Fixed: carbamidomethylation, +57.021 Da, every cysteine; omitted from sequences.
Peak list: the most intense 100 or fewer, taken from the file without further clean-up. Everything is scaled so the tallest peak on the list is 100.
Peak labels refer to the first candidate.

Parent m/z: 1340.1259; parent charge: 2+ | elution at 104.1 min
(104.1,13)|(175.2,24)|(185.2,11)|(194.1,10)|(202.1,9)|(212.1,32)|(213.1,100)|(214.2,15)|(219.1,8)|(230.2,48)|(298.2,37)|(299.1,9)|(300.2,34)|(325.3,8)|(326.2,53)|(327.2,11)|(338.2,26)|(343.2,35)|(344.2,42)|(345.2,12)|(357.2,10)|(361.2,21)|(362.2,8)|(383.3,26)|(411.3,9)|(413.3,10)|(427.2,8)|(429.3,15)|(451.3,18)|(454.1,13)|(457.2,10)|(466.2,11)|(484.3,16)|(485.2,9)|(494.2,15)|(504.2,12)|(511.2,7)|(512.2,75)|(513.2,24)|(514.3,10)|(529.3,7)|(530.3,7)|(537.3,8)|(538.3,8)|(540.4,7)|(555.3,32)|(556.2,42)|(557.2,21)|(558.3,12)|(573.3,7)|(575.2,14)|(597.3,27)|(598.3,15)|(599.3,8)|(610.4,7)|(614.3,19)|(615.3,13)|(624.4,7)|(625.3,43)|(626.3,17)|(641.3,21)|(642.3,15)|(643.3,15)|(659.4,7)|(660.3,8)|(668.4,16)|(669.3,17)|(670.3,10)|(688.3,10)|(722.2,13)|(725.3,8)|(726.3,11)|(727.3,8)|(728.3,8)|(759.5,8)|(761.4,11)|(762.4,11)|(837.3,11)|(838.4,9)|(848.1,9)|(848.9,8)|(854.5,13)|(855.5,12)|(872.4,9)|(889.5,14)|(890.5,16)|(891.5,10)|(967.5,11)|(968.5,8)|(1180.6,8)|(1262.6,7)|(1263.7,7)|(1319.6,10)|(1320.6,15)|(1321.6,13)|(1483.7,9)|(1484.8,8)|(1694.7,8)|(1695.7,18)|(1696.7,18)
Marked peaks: {"104.1": "M immonium", "175.2": "y1", "202.1": "a2", "212.1": "b2-H2O", "213.1": "b2-NH3", "230.2": "b2", "338.2": "y2", "343.2": "b3-H2O", "344.2": "b3-NH3", "361.2": "b3", "451.3": "y3", "555.3": "b5-H2O", "556.2": "b5-NH3", "573.3": "b5", "597.3": "y4-NH3", "614.3": "y4", "668.4": "b6-H2O", "669.3": "b6-NH3", "670.3": "b6-NH3 isotope", "726.3": "b7-NH3", "761.4": "y5", "848.1": "y13++", "854.5": "b8-H2O", "872.4": "b8", "889.5": "y6", "967.5": "b9-H2O", "1180.6": "b11-NH3", "1262.6": "y9", "1263.7": "y9 isotope", "1319.6": "y10", "1694.7": "y13"}
Call: QTMPDIGELPDYGPFEQFYLYR (confidence 0.99)
Theoretical neutral mass: 2678.2363 Da
Error: +0.4 ppm
Explained intensity: 40%
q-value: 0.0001
Residues the ladder does not order: Q1-T2, P4-D5, I6-E8, P10-Y12, P14-E16

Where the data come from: The material is from Salmonella phage SPN3US. The study asks whether mass spectrometry can characterise the proteome of the giant Salmonella phage SPN3US during liquid infection of Salmonella Typhimurium. Cultures were infected with phage or mock-infected with buffer and sampled at several time points after infection. Whole-cell proteins were separated by SDS-PAGE and each lane was cut into slices for LC-MS/MS. Sample conditions: material: cells; medium: M9CA medium with glucose. Enzymatic digestion was performed using trypsin. Analysis was carried out on Orbitrap Fusion Lumos. Low-resolution MS/MS; allow 0.5 m/z on fragment masses.